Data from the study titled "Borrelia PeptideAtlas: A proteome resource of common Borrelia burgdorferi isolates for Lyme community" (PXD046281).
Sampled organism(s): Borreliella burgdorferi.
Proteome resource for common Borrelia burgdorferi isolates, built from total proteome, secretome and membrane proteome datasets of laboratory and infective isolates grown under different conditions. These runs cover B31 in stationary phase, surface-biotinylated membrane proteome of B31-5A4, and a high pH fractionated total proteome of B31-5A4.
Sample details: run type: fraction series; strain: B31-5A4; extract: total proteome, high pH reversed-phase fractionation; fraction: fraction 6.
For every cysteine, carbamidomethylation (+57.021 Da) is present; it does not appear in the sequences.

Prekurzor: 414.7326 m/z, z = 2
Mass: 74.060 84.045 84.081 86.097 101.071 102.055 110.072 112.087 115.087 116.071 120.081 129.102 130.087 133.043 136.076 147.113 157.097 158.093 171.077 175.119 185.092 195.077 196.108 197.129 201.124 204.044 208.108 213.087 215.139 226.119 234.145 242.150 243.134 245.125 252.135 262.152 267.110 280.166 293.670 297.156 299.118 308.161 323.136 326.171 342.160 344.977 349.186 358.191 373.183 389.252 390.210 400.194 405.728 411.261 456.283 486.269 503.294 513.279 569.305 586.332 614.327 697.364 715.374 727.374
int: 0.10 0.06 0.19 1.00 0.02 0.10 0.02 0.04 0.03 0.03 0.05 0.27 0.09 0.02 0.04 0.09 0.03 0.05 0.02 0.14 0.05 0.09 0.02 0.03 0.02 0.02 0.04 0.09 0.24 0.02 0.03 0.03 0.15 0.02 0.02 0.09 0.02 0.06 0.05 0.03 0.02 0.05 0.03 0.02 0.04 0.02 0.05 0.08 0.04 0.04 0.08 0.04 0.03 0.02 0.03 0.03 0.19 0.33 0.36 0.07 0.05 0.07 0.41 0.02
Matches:
  IAGRN(deam)SPI (0.90)
Modified residues: deamidation on N5
Formula: C35H61N11O12
Calculated monoisotopic mass: 827.4501 Da
Precursor mass error: +0.6 ppm
Explained intensity: 45%
Measured neutral mass: 827.451 Da
Order not shown by the fragments: A2-G3, R4-N5, S6-P7
Fragment matches:
86.097	imm(L/I)
112.087	imm(R-NH3)
157.097	SP-CO internal
185.092	SP internal
242.150	b3
349.186	b7²⁺
358.191	y7²⁺
400.194	AGRN(deam) internal
405.728	p-H2O²⁺
513.279	b5
569.305	y5-H2O
697.364	b7
715.374	y7